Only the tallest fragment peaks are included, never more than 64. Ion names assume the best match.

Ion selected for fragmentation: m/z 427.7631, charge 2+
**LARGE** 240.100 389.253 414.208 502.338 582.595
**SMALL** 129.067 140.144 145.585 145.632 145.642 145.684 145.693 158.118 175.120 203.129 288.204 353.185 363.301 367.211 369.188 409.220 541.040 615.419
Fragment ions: y1 175.120, y2 288.204, y3 389.253, y4 502.338, y5 615.419, b2 240.100, b3 353.185
Plausible peptides:
#1 (pyro)-QQLLTLR, 0.95
PTMs: cyclisation to pyroglutamate on the N-terminus
Share of listed intensity explained: 52%
Cleavages seen: 5 of 6
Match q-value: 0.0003
Stretches of unproven order: Q1-Q2

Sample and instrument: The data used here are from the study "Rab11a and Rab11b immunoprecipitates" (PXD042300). This one is from Homo sapiens. Sample details: strain: HEK293T; material: cell lysate immunoprecipitate; genotype: transient overexpression of 3xFLAG-RAB11B; treatment: pull-down bait: FLAG-RAB11B; extract: anti-FLAG M2 immunoprecipitate, SDS-PAGE in-gel trypsin digest. Proteins were cut into peptides with trypsin. Mass spectrometer Q Exactive HF, fragmentation HCD.